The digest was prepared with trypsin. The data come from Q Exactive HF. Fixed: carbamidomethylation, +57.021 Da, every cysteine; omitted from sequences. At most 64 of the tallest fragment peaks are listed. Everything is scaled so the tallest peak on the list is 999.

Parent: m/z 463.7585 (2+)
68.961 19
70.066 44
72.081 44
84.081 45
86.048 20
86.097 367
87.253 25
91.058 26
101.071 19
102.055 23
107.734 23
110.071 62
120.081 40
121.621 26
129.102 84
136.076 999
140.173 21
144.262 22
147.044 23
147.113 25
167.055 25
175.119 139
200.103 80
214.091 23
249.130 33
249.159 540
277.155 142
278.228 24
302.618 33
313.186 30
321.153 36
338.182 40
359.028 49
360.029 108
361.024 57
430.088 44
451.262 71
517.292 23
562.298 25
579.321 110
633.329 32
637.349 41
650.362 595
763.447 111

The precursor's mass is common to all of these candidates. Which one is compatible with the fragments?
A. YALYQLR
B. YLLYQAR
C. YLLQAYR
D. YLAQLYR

D

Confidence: 99%
Ion assignments:
y1+	175.119
y2+	338.182
y3+	451.262
y4+	579.321
y5+	650.362
y6+	763.447
b2+	277.155
y2-NH3+	321.153
y4-NH3+	562.298
a2+	249.159
int AQ	200.103
int LAQ	313.186
imm. L/I	86.097
imm. Q	101.071
imm. Y	136.076